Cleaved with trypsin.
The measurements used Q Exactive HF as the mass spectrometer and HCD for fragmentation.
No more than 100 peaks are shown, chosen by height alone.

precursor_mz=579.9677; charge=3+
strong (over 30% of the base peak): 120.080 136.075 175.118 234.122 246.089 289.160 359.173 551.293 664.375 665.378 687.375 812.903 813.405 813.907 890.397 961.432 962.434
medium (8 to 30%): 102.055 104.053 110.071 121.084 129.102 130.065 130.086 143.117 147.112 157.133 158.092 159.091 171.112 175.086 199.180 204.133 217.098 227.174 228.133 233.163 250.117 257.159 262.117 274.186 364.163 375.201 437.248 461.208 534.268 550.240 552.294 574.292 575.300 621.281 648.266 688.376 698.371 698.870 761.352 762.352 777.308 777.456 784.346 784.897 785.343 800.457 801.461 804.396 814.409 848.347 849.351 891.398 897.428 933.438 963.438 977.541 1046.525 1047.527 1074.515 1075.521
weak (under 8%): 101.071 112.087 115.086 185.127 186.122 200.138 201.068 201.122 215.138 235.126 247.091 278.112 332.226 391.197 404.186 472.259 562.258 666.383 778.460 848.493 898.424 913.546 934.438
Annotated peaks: 102.06 = imm(E), 112.09 = imm(R-17), 120.08 = imm(F), 121.08 = imm(F) isotope, 136.08 = imm(Y), 143.12 = a2, 157.13 = internal AI-28, 158.09 = y1-17, 171.11 = b2, 175.12 = y1, 185.13 = internal AI, 199.18 = internal II-28, 200.14 = a3, 227.17 = internal II, 228.13 = b3, 250.12 = internal NY-28, 257.16 = y2-17, 274.19 = y2, 278.11 = internal NY, 391.20 = internal INY, 437.25 = y3, 534.27 = y4-17, 551.29 = y4, 552.29 = y4 isotope, 574.29 = p-17^3+, 664.38 = y5, 665.38 = y5 isotope, 666.38 = y5 2nd isotope, 698.37 = y11^2+, 698.87 = y11^2+ isotope, 761.35 = b7, 762.35 = b7 isotope, 777.46 = y6, 778.46 = y6 isotope, 804.40 = y14-17^2+, 812.90 = y14^2+, 813.41 = y14^2+ isotope, 813.91 = y14^2+ 2nd isotope, 814.41 = y14^2+ 3rd isotope, 848.49 = y7, 890.40 = b8, 891.40 = b8 isotope, 933.44 = a9, 934.44 = a9 isotope, 961.43 = b9, 962.43 = b9 isotope, 963.44 = b9 2nd isotope, 977.54 = y8, 1046.53 = a10, 1047.53 = a10 isotope, 1074.52 = b10, 1075.52 = b10 isotope
Putative peptide: IGGDRFDEAIINYVR
Probability: 99%
Modifications: none
Chemical formula: C77H120N22O24
Precursor mass error: -1.9 ppm
Explained intensity: 61%
Cleavages seen: 12 of 14
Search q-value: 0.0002
Observed mass: 1736.881 Da
Looks chimeric with: NFLYAWC[+57.0215]GK (2+, m/z 579.77): 147.11 = y1, 204.13 = y2, 262.12 = b2, 364.16 = y3, 375.20 = b3, 550.24 = y4, 621.28 = y5, 784.35 = y6, 897.43 = y7